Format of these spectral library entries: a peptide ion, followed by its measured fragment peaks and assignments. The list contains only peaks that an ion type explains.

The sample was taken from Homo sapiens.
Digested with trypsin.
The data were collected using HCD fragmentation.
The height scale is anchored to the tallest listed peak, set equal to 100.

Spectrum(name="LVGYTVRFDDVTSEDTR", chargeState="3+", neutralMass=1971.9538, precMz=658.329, peaks=[(102.055, 3, "imm(E)"), (120.081, 11, "imm(F)"), (136.076, 13, "imm(Y)"), (173.128, 4, "TV-CO internal"), (175.120, 8, "y1"), (185.165, 64, "a2"), (201.124, 4, "TV internal"), (213.160, 21, "b2"), (270.182, 4, "b3"), (276.167, 37, "y2"), (391.193, 3, "y3"), (607.264, 5, "y5"), (708.313, 9, "y6"), (720.339, 4, "y12 2+"), (770.862, 11, "y13 2+"), (807.380, 8, "y7"), (852.392, 5, "y14 2+"), (852.897, 7, "y14 2+ isotope"), (871.915, 3, "y15-H2O 2+"), (872.409, 3, "y15-NH3 2+"), (880.908, 100, "y15 2+"), (922.409, 3, "y8"), (930.442, 14, "y16 2+"), (1166.576, 4, "b10"), (1184.498, 2, "y10")])
Confidence: 99%

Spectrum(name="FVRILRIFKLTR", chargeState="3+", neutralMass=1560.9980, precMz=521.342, peaks=[(112.088, 9, "imm(R-NH3)"), (120.082, 100, "imm(F)"), (157.109, 6, "y1-H2O"), (158.093, 8, "y1-NH3"), (175.120, 53, "y1"), (219.150, 46, "a2"), (247.145, 7, "b2"), (276.170, 10, "y2"), (384.748, 6, "b6-NH3 2+"), (386.219, 6, "b3-NH3"), (389.253, 22, "y3"), (393.263, 33, "b6 2+"), (403.248, 13, "b3"), (515.339, 14, "p-H2O 3+"), (515.668, 91, "p-NH3 3+"), (517.349, 23, "y4"), (523.849, 9, "y8 2+"), (571.872, 7, "y9-NH3 2+"), (580.391, 27, "y9 2+"), (587.389, 12, "b9 2+"), (629.420, 10, "b5"), (634.925, 6, "b10-H2O 2+"), (635.424, 8, "b10-NH3 2+"), (649.928, 45, "y10-NH3 2+"), (664.419, 23, "y5"), (685.448, 21, "b11-H2O 2+"), (699.463, 25, "y11-NH3 2+"), (768.494, 16, "b6-NH3"), (777.504, 24, "y6"), (1028.643, 7, "b8-NH3")])
Confidence: 99%

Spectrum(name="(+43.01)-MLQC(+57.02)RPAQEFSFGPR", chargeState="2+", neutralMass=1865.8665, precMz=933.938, peaks=[(120.081, 9, "imm(F)"), (155.082, 4, "GP internal"), (158.093, 3, "y1-NH3"), (175.120, 12, "y1"), (242.150, 21, "LQ internal"), (255.146, 20, "y2-NH3"), (297.156, 4, "PAQ internal"), (312.168, 27, "y3-NH3"), (329.194, 15, "y3"), (459.234, 11, "y4-NH3"), (476.263, 8, "y4"), (563.295, 9, "y5"), (637.825, 4, "y11-NH3 2+"), (646.336, 13, "y11 2+"), (710.365, 43, "y6"), (732.320, 31, "b5"), (839.403, 11, "y7"), (924.936, 23, "p-H2O 2+"), (950.445, 3, "y8-NH3"), (967.468, 4, "y8"), (1028.472, 9, "b8"), (1038.509, 9, "y9"), (1129.520, 12, "a9"), (1135.559, 100, "y10"), (1157.518, 31, "b9"), (1274.639, 3, "y11-NH3"), (1304.578, 9, "b10"), (1391.623, 7, "b11"), (1392.619, 8, "b11 isotope"), (1538.668, 10, "b12"), (1595.698, 13, "b13")])
Confidence: 90%